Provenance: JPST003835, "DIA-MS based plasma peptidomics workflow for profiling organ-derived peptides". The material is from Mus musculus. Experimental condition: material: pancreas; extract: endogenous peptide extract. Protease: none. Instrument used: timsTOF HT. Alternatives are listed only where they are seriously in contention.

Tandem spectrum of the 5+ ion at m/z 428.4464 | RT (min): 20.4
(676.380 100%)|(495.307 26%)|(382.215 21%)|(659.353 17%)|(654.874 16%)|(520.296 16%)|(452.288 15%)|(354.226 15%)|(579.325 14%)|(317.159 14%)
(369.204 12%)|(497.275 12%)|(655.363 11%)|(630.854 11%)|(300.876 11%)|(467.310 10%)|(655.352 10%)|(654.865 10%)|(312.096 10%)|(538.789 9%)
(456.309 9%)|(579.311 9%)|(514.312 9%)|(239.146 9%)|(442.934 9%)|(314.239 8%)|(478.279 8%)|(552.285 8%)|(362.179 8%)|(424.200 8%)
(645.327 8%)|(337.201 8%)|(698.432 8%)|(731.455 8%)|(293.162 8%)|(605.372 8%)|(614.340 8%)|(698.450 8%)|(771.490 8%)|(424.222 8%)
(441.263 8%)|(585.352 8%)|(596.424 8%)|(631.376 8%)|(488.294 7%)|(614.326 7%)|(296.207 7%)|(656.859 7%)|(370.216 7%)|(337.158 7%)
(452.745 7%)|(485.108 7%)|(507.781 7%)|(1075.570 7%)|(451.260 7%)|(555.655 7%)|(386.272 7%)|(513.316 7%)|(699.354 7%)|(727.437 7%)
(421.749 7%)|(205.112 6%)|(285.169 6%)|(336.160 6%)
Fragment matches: [(451.260, "y3 +RLY"), (579.325, "y4 +Q"), (676.380, "y5 +P"), (654.865, "y11^2"), (370.216, "b3 +NVR"), (441.263, "b4 +A"), (659.353, "y5-17"), (1075.570, "y9-18"), (538.789, "y9-17^2"), (424.222, "b4-17"), (514.312, "b9-18^2"), (630.854, "b11-17^2"), (495.307, "int PQRL"), (655.363, "y11^2 iso1")]
Peptide call: NVRALYIKSTMGKPQRLY 90%
Modifications: none
Molecular formula: C96H160N28O25S
Calculated monoisotopic mass: 2137.1830 Da
Mass error: +5.9 ppm
Explained intensity: 35%
Bond coverage: 6 of 17
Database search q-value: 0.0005
Protein match: Large ribosomal subunit protein uL1 (Rpl10a, P53026)
Residues: 200-217
Observed mass: 2137.196 Da
Stretches of unproven order: N1-R3, L5-I7, K8-K13, R16-Y18